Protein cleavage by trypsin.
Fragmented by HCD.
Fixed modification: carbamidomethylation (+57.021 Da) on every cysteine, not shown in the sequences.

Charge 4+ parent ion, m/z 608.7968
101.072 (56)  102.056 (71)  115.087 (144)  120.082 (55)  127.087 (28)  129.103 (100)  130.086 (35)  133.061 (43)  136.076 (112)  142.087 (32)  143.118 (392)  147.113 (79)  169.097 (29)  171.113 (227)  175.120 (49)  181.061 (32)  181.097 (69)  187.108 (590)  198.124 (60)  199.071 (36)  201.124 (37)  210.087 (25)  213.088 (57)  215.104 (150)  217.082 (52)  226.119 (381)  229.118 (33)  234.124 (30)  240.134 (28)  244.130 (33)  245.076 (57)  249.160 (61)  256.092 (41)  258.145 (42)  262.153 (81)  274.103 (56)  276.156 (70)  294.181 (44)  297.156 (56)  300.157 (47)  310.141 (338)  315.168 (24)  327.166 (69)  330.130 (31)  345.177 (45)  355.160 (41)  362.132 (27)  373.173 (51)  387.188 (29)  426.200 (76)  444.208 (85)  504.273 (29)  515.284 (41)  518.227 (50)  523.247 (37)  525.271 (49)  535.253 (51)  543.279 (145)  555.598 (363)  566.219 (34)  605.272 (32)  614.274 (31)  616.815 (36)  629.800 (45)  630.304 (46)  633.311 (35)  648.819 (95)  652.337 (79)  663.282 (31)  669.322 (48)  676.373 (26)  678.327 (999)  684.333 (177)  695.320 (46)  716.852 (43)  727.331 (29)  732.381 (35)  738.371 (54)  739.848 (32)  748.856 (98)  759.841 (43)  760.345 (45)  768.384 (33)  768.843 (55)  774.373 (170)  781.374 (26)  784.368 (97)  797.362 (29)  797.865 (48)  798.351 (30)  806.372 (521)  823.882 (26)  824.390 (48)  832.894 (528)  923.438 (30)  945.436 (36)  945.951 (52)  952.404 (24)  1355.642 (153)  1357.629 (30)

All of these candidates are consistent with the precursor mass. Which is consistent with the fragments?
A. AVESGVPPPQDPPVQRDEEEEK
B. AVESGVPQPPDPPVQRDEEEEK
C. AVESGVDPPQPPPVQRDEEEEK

Pick B, AVESGVPQPPDPPVQRDEEEEK. b and y ions that find a matching peak: 12 for A, 16 for B and 12 for C.

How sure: 0.99
Fragment ions: 101.072 -> imm Q; 102.056 -> imm E; 129.103 -> y1-H2O; 130.086 -> y1-NH3; 143.118 -> a2; 147.113 -> y1; 171.113 -> b2; 198.124 -> PQ-CO internal; 199.071 -> ES-H2O internal; 201.124 -> VE-CO internal; 213.088 -> PD internal; 217.082 -> ES internal; 226.119 -> PQ internal; 229.118 -> VE internal; 244.130 -> SGV internal; 245.076 -> DE internal; 256.092 -> ESG-H2O internal; 258.145 -> y2-H2O; 274.103 -> ESG internal; 276.156 -> y2; 294.181 -> PPV internal; 300.157 -> b3; 310.141 -> PPD internal; 373.173 -> VESG internal; 387.188 -> b4; 426.200 -> b5-H2O; 444.208 -> b5; 515.284 -> a6; 523.247 -> y13(3+); 525.271 -> b6-H2O; 535.253 -> PQPPD internal; 543.279 -> b6; 555.598 -> y14(3+); 629.800 -> y10(2+); 630.304 -> y10(2+)+i; 663.282 -> y5; 669.322 -> y11-H2O(2+); 678.327 -> y11(2+); 727.331 -> y12-NH3(2+); 768.384 -> b8; 784.368 -> y13(2+); 823.882 -> y14-H2O(2+); 824.390 -> y14-H2O(2+)+i; 832.894 -> y14(2+); 1355.642 -> y11